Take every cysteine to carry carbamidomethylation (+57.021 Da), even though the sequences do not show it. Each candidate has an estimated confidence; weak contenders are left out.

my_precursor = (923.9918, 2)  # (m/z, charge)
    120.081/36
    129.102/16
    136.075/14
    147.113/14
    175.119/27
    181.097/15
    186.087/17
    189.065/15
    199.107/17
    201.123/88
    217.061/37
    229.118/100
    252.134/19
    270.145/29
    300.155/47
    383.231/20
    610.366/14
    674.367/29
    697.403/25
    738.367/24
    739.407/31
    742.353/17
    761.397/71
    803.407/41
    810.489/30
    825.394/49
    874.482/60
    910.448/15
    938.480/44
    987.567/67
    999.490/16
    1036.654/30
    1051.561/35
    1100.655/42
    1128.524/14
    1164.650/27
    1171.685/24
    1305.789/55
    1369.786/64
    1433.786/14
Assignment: DLANPTALLLSGVM(+15.99)M(+15.99)LR (prob. 99%)
Molecular formula: C79H139N21O25S2
Error: -0.1 ppm
Explained intensity: 65%
Observed mass: 1845.969 Da
Interpreted peaks:
y1: 175.119
a2: 201.123
b2: 229.118
int. PTA-H2O: 252.134
int. PTA: 270.145
b3: 300.155
int. PTAL: 383.231
y6-CH4SO: 674.367
y6: 738.367
y7-CH4SO: 761.397
y7: 825.394
y8-CH4SO: 874.482
y8: 938.480
y9-CH4SO: 987.567
y9: 1051.561
y10-CH4SO: 1100.655
y10: 1164.650
y11-CH4SO: 1171.685
y13-CH4SO: 1369.786
y13: 1433.786

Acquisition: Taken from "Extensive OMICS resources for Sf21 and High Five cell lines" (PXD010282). Species listed for the study: Spodoptera frugiperda and Trichoplusia ni. Enzymatic digestion was performed using trypsin. The software merged each recognised isotope cluster into one peak at charge 1.